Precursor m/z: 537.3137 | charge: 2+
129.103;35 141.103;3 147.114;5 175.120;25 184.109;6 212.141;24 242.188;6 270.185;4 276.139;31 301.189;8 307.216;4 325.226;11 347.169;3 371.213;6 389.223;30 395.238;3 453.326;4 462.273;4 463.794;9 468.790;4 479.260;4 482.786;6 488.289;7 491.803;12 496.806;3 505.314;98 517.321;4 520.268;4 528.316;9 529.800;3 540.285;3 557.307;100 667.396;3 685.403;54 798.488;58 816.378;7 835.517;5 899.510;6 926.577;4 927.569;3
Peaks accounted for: y1 +R at 175.120, y3 +GD at 347.169, y5 +PL at 557.307, y6 +K at 685.403, y7 +L at 798.488, y8 +K at 926.577, y8++ at 463.794, b2 +M[Oxidation]K at 276.139, b3 +L at 389.223, b4 +K at 517.321, b8 at 899.510, y5-NH3 at 540.285, y6-H2O at 667.396, b2-CH4SO at 212.141, b3-CH4SO at 325.226, b3-H2O at 371.213, precursor-CH4SO++ at 505.314, int KL at 242.188
Match: M[Oxidation]KLKPLGDR [0.99]
Theoretical neutral mass: 1072.6063 Da
Mass error: +6.1 ppm
Observed mass: 1072.613 Da
Residues the ladder does not order: P5-L6, G7-D8

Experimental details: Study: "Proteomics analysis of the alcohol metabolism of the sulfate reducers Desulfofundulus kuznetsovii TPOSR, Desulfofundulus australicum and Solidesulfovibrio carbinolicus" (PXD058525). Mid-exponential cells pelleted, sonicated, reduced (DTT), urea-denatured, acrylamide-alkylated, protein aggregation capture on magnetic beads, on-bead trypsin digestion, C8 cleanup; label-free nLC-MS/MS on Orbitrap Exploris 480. Sample conditions: material: cells; genotype: wild type; treatment: electron donor: ethanol; dose: 20 mM; medium: sulfate basal medium with cobalt and vitamin B12; time: mid-exponential phase. Protein cleavage by trypsin. Data were collected with HCD fragmentation on Orbitrap Exploris 480.